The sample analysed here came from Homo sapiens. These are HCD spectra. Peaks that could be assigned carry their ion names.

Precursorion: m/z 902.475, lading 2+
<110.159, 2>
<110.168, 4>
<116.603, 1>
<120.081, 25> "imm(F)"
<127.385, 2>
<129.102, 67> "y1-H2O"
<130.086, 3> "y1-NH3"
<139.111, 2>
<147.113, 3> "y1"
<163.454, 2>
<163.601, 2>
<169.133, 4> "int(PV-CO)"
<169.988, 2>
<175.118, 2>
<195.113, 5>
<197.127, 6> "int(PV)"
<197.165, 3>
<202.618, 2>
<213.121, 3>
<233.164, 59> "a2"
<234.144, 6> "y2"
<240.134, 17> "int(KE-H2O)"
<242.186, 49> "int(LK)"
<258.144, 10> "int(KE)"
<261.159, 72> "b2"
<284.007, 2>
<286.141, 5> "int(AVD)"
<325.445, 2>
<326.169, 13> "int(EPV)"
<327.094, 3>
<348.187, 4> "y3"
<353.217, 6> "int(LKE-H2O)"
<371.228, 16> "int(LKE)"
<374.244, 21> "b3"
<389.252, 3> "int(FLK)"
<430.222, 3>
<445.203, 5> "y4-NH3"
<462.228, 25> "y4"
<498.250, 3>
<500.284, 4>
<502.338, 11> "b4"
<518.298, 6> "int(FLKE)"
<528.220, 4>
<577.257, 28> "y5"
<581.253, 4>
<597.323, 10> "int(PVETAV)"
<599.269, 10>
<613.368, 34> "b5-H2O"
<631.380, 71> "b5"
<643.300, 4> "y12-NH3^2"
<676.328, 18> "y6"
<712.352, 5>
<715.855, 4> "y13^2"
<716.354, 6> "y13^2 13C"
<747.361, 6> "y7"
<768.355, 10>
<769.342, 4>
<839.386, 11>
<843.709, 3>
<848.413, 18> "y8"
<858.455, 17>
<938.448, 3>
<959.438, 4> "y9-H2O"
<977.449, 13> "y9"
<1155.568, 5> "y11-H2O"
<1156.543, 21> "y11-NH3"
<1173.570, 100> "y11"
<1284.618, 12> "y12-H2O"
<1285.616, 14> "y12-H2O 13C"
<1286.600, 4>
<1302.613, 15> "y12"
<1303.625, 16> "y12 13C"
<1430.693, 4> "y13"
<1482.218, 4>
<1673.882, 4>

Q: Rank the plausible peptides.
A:
1. LFLKEPVETAVDNNSK, confident

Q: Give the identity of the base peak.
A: For m/z 1173.570, the assignment is y11: the last 11 residues (PVETAVDNNSK), charge 1+.

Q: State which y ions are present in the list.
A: y1, y2, y3, y4, y5, y6, y7, y8, y9, y11, y12 and y13.